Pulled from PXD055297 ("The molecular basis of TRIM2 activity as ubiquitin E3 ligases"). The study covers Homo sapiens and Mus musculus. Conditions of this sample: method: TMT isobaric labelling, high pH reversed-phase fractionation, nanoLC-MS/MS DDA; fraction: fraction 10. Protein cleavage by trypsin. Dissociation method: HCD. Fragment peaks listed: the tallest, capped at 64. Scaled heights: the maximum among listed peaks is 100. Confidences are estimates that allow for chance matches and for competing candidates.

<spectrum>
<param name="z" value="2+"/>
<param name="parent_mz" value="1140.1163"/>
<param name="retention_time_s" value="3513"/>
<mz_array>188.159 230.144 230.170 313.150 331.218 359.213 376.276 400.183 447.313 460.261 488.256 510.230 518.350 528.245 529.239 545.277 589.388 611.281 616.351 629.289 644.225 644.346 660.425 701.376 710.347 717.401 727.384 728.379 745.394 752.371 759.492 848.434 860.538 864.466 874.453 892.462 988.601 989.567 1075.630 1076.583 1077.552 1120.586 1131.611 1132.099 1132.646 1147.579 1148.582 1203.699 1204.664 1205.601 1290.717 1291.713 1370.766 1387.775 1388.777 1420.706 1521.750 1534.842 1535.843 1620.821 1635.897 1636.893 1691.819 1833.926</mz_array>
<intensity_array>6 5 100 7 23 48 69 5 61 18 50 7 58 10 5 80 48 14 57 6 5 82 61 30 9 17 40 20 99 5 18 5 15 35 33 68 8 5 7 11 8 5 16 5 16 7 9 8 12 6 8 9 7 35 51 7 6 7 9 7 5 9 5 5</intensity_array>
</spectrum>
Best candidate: [TMT6plex]-EEGVTFPSAGSQTVAAAAK[TMT6plex] [near certain, 99%]
Chemical formula: C94[13C]8H165N23[15N]2O33 | Monoisotopic mass: 2278.2211 Da | Explained intensity: 86% | From protein: Signal transducing adapter molecule 2 (Stam2, O88811) | Protein positions: 138-156 | Organism: Mus musculus | Precursor neutral mass: 2278.218 Da | Order taken from the database: none
Fragment matches: 230.170 cleaved tag | 313.150 int. PSAG | 331.218 a1 | 359.213 b1 | 376.276 y1 | 400.183 int. PSAGS | 447.313 y2 | 460.261 a2 | 488.256 b2 | 518.350 y3 | 528.245 int. PSAGSQ | 545.277 b3 | 589.388 y4 | 616.351 a4 | 644.346 b4 | 660.425 y5 | 717.401 a5 | 727.384 b5-H2O | 745.394 b5 | 759.492 y6 | 860.538 y7 | 864.466 a6 | 874.453 b6-H2O | 892.462 b6 | 988.601 y8 | 1075.630 y9 | 1131.611 parent-NH3++ | 1132.646 y10 | 1147.579 b9 | 1148.582 b9 13C | 1203.699 y11 | 1290.717 y12 | 1291.713 y12 13C | 1387.775 y13 | 1388.777 y13 13C | 1534.842 y14 | 1535.843 y14 13C | 1635.897 y15 | 1636.893 y15 13C